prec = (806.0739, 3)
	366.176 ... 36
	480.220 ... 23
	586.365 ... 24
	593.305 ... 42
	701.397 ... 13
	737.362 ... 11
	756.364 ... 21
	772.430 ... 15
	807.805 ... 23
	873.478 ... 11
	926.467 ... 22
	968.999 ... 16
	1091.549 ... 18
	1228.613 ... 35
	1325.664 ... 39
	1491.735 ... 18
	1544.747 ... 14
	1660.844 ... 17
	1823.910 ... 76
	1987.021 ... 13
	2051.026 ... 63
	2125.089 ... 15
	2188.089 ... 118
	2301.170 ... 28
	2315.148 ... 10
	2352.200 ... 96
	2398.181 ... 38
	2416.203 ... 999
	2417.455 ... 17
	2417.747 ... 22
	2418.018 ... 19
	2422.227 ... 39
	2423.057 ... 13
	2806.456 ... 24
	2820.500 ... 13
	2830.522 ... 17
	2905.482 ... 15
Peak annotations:
mz,ion
366.176,b3
480.220,b4
586.365,y5
593.305,b5
701.397,y6
737.362,y13-NH3 2+
756.364,b6
772.430,y7
873.478,y8
926.467,b8
968.999,y17 2+
1091.549,y10
1228.613,y11
1325.664,b11
1660.844,y15
1823.910,y16
2051.026,y18
2188.089,y19
2301.170,y20
2416.203,p
Sequence: DIHNIYGLYVHM(ox)ATADGLIQR, 0.99
Mods: oxidation on M12; Precursor mass error: -0.3 ppm; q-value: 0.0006; Source protein: Neutral alpha-glucosidase AB (Ganab, Q8BHN3); Order taken from the database: G7-L8, Y9-V10, M12-A13, G17-R21

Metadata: The sample was sourced from Mus musculus. Sample details: treatment: proximity-dependent biotinylation of Lima1 interactors; extract: anti-biotin antibody enrichment of biotinylated peptides. The protease used was trypsin. The experiment used timsTOF Pro as its mass spectrometer. Charge deconvolution was applied to those fragments whose charge was readable.